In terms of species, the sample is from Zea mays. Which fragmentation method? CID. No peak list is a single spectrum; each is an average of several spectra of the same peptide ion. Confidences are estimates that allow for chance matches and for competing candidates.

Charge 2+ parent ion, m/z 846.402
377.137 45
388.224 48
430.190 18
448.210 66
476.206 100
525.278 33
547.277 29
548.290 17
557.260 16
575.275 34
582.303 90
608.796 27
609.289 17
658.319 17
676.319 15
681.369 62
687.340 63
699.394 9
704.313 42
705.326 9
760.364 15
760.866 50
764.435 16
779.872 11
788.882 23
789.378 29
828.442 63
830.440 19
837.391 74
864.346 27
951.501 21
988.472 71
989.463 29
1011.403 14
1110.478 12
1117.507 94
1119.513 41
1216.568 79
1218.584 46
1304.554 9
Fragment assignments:
m/z 377.14: b4
m/z 388.22: y4
m/z 448.21: a5
m/z 476.21: b5
m/z 525.28: y5
m/z 547.28: a6
m/z 548.29: a6 13C
m/z 557.26: b6-H2O
m/z 575.28: b6
m/z 582.30: y6
m/z 608.80: y11^2
m/z 609.29: y11^2 13C
m/z 658.32: y12^2
m/z 676.32: a7
m/z 681.37: y7
m/z 704.31: b7
m/z 705.33: b7 13C
m/z 760.36: y14^2
m/z 779.87: y15-H2O^2
m/z 788.88: y15^2
m/z 789.38: y15^2 13C
m/z 828.44: y8
m/z 837.39: p-H2O^2
m/z 864.35: b8
m/z 988.47: y9
m/z 989.46: y9 13C
m/z 1011.40: b9
m/z 1110.48: b10
m/z 1117.51: y10
m/z 1216.57: y11
m/z 1304.55: b12
Top candidate: N[Deamidated]GFGVVEC[Carbamidomethyl]FVGHGVGR
Reliability: 0.99
Runners-up: none close
Chemical formula: C74H110N22O22S; Monoisotopic mass: 1690.7886 Da; Share of listed intensity explained: 81%